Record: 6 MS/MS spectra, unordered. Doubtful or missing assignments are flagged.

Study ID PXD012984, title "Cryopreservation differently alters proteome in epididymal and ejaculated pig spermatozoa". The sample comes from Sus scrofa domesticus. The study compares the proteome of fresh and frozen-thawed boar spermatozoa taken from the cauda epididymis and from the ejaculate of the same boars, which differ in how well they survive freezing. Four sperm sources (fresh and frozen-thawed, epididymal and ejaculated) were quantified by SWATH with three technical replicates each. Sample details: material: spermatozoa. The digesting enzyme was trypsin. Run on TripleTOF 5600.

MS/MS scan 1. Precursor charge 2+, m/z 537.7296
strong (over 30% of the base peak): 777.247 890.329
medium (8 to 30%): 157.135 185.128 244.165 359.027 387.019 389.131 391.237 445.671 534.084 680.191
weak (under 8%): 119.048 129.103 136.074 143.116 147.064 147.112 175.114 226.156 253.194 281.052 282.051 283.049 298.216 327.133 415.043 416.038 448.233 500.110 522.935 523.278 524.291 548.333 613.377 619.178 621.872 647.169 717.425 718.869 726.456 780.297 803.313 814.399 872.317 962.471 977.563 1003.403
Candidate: unidentified

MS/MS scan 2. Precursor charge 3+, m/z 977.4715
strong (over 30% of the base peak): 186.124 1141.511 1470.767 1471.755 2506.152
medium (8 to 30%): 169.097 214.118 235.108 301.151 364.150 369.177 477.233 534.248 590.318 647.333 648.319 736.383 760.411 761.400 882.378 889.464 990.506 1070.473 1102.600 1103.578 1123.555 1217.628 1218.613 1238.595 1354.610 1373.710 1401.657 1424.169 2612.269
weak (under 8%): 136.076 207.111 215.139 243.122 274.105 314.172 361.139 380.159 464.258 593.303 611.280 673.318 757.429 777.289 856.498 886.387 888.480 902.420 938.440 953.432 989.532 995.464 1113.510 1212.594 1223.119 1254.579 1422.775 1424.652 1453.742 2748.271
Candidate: no peptide assigned

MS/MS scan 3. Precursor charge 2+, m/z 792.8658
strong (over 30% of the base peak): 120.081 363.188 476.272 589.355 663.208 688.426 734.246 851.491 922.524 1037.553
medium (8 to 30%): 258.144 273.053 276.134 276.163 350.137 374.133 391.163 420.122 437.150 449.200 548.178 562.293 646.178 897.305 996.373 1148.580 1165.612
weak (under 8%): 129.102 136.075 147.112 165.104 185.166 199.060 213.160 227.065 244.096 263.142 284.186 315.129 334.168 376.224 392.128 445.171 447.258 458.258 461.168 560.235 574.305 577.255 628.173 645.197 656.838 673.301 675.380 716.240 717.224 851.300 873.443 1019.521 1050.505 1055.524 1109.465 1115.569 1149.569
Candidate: no reliable match

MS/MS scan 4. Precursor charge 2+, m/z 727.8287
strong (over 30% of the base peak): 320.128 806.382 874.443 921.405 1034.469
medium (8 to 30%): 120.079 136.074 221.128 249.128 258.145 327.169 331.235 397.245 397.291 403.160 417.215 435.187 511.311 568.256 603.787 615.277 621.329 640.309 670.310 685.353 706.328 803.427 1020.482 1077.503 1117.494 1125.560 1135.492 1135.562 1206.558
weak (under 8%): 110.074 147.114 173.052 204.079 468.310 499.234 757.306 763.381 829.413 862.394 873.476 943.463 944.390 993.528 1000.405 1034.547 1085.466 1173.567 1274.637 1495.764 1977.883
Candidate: TFEGVDPQSTSMR
Match confidence: 85%
Calculated mass: 1453.6507 Da; Intensity explained: 41%
Annotated peaks: 806.382 y7, 921.405 y8 +D, 1020.482 y9 +V, 1077.503 y10 +G, 1206.558 y11 +E, 249.128 b2 +TF, 435.187 b4 +EG, 944.390 b9-NH3, 221.128 a2, 320.128 int(TSM), 120.079 imm F

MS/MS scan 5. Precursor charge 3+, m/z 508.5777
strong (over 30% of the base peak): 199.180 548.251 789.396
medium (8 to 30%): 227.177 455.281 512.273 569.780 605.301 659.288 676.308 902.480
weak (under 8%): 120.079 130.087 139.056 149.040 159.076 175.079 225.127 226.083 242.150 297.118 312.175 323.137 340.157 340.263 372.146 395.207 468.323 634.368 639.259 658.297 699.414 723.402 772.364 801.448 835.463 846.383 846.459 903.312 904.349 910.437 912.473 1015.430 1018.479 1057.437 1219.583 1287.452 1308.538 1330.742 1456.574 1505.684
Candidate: no confident match

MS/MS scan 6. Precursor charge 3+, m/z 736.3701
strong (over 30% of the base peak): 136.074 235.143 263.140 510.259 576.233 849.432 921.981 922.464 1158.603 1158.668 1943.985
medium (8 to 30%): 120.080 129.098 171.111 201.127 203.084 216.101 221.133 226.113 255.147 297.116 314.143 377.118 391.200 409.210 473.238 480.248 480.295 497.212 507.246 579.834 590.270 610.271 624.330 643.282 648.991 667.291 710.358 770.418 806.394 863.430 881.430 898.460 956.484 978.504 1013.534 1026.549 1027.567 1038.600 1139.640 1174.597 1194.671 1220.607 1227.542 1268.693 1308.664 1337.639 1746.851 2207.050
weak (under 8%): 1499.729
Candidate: no peptide assigned